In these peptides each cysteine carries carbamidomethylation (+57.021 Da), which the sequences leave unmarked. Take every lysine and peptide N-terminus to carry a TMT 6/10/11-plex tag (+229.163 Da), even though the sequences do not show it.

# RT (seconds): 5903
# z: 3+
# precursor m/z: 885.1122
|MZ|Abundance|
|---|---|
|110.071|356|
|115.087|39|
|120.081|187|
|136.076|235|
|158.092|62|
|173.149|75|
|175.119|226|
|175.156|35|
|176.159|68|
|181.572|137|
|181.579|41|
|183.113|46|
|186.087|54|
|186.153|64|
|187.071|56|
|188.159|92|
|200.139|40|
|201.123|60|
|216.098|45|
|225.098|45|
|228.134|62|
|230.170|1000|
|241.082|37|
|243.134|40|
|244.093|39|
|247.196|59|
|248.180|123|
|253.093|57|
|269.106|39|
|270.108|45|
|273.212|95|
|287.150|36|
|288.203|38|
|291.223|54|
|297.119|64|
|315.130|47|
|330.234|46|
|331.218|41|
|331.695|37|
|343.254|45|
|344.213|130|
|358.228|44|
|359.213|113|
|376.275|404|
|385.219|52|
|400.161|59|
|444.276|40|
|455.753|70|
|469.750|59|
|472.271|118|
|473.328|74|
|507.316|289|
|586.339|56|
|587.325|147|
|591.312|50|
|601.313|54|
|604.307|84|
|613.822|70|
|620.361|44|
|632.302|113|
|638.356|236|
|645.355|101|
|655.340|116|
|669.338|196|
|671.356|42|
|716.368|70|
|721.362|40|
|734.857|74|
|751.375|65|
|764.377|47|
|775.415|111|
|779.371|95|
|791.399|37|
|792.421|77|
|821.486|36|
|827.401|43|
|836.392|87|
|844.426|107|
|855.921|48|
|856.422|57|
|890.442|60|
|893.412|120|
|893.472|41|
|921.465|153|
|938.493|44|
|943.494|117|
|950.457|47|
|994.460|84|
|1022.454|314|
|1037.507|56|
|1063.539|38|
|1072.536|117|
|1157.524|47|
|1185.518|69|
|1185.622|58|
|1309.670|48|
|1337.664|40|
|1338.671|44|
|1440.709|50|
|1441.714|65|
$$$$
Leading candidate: EFRFEPSSQMIEVQEGQNLR
Confidence in the match: 99%
Modifications: only the fixed ones
Molecular formula: C112[13C]4H182N31[15N]O37S
Calculated monoisotopic mass: 2652.3169 Da
Error: -0.8 ppm
Organism: Mus musculus
Residues the ladder does not order: F2-R3, F4-E5, P6-Q9, G16-N18
Annotated peaks: 120.081 [F immonium], 158.092 [y(1)-NH3], 175.119 [y(1)], 230.170 [intact tag], 288.203 [y(2)], 297.119 [int. QEG-H2O], 315.130 [int. QEG], 331.218 [a(1)], 331.695 [b(3) 2+], 359.213 [b(1)], 385.219 [y(3)-NH3], 469.750 [b(5) 2+], 587.325 [y(5)], 645.355 [b(3)-NH3], 669.338 [b(9) 2+], 716.368 [y(6)], 734.857 [b(10) 2+], 791.399 [b(11) 2+], 792.421 [b(4)-NH3], 827.401 [y(7)-NH3], 844.426 [y(7)], 855.921 [b(12) 2+], 856.422 [b(12) 2+ iso1], 921.465 [b(5)-NH3], 938.493 [b(5)], 943.494 [y(8)], 1072.536 [y(9)], 1185.622 [y(10)], 1309.670 [a(9)], 1337.664 [b(9)], 1338.671 [b(9) iso1]
Probably mixed in: NQCFGGEYM(ox)GEVFDHMMK/3 at m/z 885.40, with 376.275 [y(1)], 472.271 [b(2)], 507.316 [y(2)], 632.302 [b(3)], 638.356 [y(3)], 775.415 [y(4)], 779.371 [b(4)], 836.392 [b(5)], 890.442 [y(5)], 893.412 [b(6)], 1022.454 [b(7)], 1037.507 [y(6)], 1185.518 [b(8)]

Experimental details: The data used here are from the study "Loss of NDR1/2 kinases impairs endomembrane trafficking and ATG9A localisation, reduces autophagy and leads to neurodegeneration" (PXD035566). The sample is from Mus musculus. Conditions of this sample: strain: C57BL/6J background; material: hippocampus; time: postnatal day 20; extract: total proteome (phospho-enrichment flow-through), high-pH reversed-phase fraction; tmt mix: 5 control and 5 Ndr1/2 double knockout hippocampi; fraction: high-pH fraction 4. Protease for the digest: trypsin. Which instrument and fragmentation? Orbitrap Eclipse and HCD.